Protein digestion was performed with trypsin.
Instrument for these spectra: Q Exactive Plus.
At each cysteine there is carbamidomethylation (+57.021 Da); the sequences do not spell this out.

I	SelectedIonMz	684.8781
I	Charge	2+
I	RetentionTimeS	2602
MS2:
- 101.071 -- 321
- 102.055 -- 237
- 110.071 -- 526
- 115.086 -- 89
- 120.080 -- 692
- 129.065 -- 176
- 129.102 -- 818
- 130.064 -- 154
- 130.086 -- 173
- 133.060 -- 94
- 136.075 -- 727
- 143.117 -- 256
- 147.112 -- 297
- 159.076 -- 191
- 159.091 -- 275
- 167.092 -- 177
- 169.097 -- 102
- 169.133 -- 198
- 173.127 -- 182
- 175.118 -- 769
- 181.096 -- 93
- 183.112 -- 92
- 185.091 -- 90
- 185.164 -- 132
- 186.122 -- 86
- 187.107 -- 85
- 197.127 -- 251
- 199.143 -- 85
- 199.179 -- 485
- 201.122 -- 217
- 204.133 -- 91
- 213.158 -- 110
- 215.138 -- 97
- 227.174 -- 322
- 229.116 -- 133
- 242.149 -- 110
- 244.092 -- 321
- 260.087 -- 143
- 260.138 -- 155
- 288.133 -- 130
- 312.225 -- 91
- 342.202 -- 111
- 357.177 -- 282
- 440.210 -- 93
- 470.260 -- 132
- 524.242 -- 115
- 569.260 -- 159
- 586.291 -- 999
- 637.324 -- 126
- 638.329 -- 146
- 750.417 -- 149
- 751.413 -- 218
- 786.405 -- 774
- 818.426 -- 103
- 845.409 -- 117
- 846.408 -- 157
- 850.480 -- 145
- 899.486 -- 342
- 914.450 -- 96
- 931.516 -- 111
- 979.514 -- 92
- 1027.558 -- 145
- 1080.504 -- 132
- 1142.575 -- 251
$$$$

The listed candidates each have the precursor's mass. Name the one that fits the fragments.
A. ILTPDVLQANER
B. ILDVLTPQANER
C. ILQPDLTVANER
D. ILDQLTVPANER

D, peptide ILDQLTVPANER.

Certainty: confident, 99%
Peaks accounted for: 175.118 (y1 +R), 586.291 (y5), 786.405 (y7 +TV), 899.486 (y8 +L), 1027.558 (y9 +Q), 1142.575 (y10 +D), 227.174 (b2 +IL), 342.202 (b3 +D), 470.260 (b4 +Q), 569.260 (y5-NH3), 199.179 (a2), 357.177 (internal LDQ), 101.071 (imm. Q), 102.055 (imm. E)